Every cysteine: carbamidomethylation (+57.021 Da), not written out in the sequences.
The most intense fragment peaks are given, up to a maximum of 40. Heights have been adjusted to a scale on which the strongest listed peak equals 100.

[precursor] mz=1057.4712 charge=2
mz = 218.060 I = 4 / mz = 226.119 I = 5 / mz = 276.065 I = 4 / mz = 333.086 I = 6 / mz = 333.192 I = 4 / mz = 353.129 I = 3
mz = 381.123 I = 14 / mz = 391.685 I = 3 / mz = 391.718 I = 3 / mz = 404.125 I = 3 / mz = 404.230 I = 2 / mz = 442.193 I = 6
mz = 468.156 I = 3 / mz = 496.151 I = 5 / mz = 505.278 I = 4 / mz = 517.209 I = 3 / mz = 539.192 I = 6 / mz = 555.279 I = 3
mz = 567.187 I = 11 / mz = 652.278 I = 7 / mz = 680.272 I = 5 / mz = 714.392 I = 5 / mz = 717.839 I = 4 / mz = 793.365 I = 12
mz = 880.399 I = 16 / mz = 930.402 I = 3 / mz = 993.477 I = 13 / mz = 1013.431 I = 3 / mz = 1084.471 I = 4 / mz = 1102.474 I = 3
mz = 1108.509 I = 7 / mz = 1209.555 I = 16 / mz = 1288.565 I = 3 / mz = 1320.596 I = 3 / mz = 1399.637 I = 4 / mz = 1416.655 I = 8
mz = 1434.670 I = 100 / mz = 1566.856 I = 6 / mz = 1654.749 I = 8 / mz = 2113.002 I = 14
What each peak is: 333.192 = y2 +WK | 404.230 = y3 +A | 505.278 = y4 +T | 793.365 = y7 +GCA | 880.399 = y8 +S | 993.477 = y9 +L | 1108.509 = y10 +D | 1209.555 = y11 +T | 1434.670 = y13 +PQ | 717.839 = y13 2+ | 1654.749 = y15 +GY | 517.209 = b5 | 680.272 = b6 +Y | 1320.596 = y12-NH3 | 1416.655 = y13-H2O | 652.278 = a6 | 218.060 = int. CG | 226.119 = int. PQ | 276.065 = int. DC | 333.086 = int. DCG | 381.123 = int. CGY | 404.125 = int. ADCG | 442.193 = int. PQTD | 496.151 = int. DCGY | 555.279 = int. PQTDL
Match: IADCGYPQTDLSGCATAWK, very high, 99%
PTMs: only the fixed ones | Elemental formula: C90H136N24O31S2 | Monoisotopic mass: 2112.9245 Da | Matched intensity: 78% | Source protein: Single-stranded-DNA-specific exonuclease RecJ (recJ, A0A0B7GSF0) | Position in protein: 181-199 | Precursor neutral mass: 2112.928 Da | Order not fixed by the main ion series: I1-C4, P7-Q8, G13-A15, W18-K19

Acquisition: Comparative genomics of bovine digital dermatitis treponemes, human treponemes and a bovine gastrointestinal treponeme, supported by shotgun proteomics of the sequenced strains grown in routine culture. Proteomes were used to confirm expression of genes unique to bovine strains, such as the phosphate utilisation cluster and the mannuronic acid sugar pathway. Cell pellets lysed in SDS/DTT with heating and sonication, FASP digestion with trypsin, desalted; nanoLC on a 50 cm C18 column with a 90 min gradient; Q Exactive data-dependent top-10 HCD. Recorded for this sample: organism: Treponema phagedenis; material: cell pellet. The digestion used trypsin. Data were collected on Q Exactive.